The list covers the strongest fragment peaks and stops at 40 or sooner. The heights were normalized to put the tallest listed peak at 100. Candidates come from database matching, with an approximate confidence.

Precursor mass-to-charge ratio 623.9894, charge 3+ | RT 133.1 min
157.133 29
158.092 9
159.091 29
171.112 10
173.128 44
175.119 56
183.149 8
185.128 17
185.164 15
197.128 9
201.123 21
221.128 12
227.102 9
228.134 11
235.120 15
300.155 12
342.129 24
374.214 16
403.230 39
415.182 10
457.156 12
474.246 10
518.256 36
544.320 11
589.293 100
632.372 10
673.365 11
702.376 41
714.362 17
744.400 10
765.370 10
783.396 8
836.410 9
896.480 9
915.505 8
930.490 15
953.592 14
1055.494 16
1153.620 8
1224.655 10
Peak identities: y1+ at 175.12, y3+ at 403.23, y4+ at 518.26, y5+ at 589.29, y6+ at 702.38, y8+ at 930.49, b2+ at 201.12, b7+ at 714.36, b10+ at 1055.49, y1-NH3+ at 158.09, a2+ at 173.13, internal-IA-CO at 157.13, internal-GL at 171.11, internal-IA at 185.13, internal-PE at 227.10, internal-GLE at 300.16, internal-EDP at 342.13, internal-GLED at 415.18, internal-DPED at 457.16
Top hit: LSVGLEDPEDLIADLDR, probable
Precursor error: +5.1 ppm
Observed mass: 1868.946 Da
Residues the ladder does not order: L1-S2, V3-D7, P8-E9, L15-D16

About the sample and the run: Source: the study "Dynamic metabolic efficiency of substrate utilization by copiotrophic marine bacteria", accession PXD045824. The study's record names Alteromonas macleodii and Ruegeria pomeroyi DSS-3. The protein sample was treated with trypsin for digestion. Analysis was carried out on Orbitrap Fusion.